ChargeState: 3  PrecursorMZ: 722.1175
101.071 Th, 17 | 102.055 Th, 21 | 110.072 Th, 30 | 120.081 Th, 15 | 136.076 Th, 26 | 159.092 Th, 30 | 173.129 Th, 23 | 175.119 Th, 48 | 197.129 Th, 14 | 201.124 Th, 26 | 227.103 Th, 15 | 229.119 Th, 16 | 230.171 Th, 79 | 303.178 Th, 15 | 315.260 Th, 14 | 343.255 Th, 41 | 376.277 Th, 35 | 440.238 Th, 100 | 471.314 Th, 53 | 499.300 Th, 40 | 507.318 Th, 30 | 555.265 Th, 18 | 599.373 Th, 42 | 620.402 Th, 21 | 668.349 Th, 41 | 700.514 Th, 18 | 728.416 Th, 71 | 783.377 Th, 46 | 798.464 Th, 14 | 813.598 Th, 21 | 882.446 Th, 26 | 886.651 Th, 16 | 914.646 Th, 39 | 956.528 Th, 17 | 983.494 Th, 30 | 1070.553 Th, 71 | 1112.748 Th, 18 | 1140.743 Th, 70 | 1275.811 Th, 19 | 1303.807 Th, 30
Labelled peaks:
- 376.277: y1
- 507.318: y2
- 620.402: y3
- 343.255: b1
- 700.514: b2
- 813.598: b3
- 914.646: b4
- 1140.743: b6
- 1303.807: b7
- 315.260: a1
- 886.651: a4
- 1112.748: a6
- 1275.811: a7
- 101.071: imm. Q
- 102.055: imm. E
- 136.076: imm. Y
- 230.171: tag ion
Leading candidate: [TMT6plex]-LK[TMT6plex]LTPEYLQLMK[TMT6plex]
Confidence: 99%
Calculated monoisotopic mass: 2163.3310 Da; Cleavages seen: 9 of 11; Protein: Erlin-2 (ERLIN2, O94905); Organism: Homo sapiens; Observed mass: 2163.331 Da

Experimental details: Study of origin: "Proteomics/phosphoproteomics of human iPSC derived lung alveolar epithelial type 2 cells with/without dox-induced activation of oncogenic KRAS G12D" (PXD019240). This one is from Homo sapiens. Sample details: strain: iPSC line with NKX2-1 GFP and SFTPC tdTomato reporters; material: iPSC-derived alveolar epithelial type 2 cells; genotype: doxycycline-inducible KRAS G12D in AAVS1; extract: whole proteome; tmt mix: doxycycline vs vehicle. Digestion protease: trypsin. Instrument used: Q Exactive HF-X. Note that fragments of known charge are reported as if singly charged.